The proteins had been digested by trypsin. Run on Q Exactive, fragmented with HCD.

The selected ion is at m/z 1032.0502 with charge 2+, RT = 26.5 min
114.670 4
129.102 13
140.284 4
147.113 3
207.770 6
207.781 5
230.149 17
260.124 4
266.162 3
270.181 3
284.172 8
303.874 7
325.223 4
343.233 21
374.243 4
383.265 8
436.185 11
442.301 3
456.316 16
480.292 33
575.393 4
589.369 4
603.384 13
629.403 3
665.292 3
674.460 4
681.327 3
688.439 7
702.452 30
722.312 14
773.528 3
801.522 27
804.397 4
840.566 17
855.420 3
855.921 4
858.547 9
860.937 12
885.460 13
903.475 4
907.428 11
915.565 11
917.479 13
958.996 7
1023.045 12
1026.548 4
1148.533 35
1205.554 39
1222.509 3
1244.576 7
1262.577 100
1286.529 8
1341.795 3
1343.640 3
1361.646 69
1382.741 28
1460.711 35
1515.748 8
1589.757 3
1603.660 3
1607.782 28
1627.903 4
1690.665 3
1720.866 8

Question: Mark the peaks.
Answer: 147.11 (y1 +K) | 436.19 (y3 +C(cam)E) | 665.29 (y5 +TQ) | 722.31 (y6 +G) | 907.43 (y8 +GK) | 1148.53 (y11 +PGS) | 1205.55 (y12 +G) | 1262.58 (y13 +G) | 1361.65 (y14 +V) | 681.33 (y14^2) | 1460.71 (y15 +V) | 1607.78 (y16 +F) | 804.40 (y16^2) | 1720.87 (y17 +I) | 860.94 (y17^2) | 917.48 (y18^2 +I) | 230.15 (b2 +TK) | 343.23 (b3 +I) | 456.32 (b4 +I) | 603.38 (b5 +F) | 702.45 (b6 +V) | 801.52 (b7 +V) | 858.55 (b8 +G) | 915.57 (b9 +G) | 1341.80 (b14) | 1627.90 (b17 +GTQ) | 959.00 (b19^2 +C(cam)E) | 129.10 (y1-H2O) | 1244.58 (y13-H2O) | 1343.64 (y14-H2O) | 1589.76 (y16-H2O) | 325.22 (b3-H2O) | 575.39 (a5) | 674.46 (a6) | 773.53 (a7) | 1023.05 (p-H2O^2) | 374.24 (internal IIF)

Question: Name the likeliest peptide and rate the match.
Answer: TKIIFVVGGPGSGKGTQC(cam)EK
Probability correct: 0.99

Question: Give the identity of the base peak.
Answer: The peak at m/z 1262.577 is y13: the last 13 residues (GGPGSGKGTQCEK), charge 1+.

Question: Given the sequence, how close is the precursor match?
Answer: With a calculated m/z of 1032.0513, the error comes to -1.1 ppm.

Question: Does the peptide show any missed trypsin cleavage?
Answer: 2 altogether: after K2 and K14.

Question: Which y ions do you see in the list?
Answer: y1, y3, y5, y6, y8, y11, y12, y13, y14, y15, y16, y17 and y18.